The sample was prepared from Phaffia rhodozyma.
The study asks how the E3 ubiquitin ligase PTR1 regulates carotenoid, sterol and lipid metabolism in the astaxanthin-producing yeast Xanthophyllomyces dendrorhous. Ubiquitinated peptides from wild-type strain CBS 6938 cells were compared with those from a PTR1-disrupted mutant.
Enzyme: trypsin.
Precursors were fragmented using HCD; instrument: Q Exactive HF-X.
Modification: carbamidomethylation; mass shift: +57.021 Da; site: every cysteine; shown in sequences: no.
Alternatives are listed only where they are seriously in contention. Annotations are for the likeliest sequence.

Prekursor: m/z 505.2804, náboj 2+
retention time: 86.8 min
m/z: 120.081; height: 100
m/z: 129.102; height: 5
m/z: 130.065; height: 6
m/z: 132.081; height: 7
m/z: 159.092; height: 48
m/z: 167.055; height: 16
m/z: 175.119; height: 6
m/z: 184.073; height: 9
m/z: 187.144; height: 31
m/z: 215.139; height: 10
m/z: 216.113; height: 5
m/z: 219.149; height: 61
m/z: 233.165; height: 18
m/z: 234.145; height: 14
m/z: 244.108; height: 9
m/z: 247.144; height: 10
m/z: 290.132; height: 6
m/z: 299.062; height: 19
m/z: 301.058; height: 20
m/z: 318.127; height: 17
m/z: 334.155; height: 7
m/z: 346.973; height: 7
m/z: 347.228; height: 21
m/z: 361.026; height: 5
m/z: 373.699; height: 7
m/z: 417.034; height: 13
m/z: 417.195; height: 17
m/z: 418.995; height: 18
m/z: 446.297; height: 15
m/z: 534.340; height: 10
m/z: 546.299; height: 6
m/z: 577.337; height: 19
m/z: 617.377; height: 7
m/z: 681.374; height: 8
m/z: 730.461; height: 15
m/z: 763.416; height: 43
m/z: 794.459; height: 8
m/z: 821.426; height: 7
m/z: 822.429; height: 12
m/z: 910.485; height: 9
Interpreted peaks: 120.081 -> imm. F; 129.102 -> y1-H2O; 159.092 -> imm. W; 215.139 -> y4-NH3^2+; 219.149 -> a2; 234.145 -> y2; 247.144 -> b2; 290.132 -> int. WM-CO; 318.127 -> int. WM; 334.155 -> int. FW; 347.228 -> y3; 373.699 -> y6-NH3^2+; 417.195 -> int. WMV; 446.297 -> y4; 577.337 -> y5; 763.416 -> y6; 910.485 -> y7
Likeliest peptide: VFWMVLSK
Match confidence: secure, 99%
PTMs: none; Theoretical neutral mass: 1008.5467 Da; Mass error: -0.4 ppm; Species: Phaffia rhodozyma; Measured neutral mass: 1008.546 Da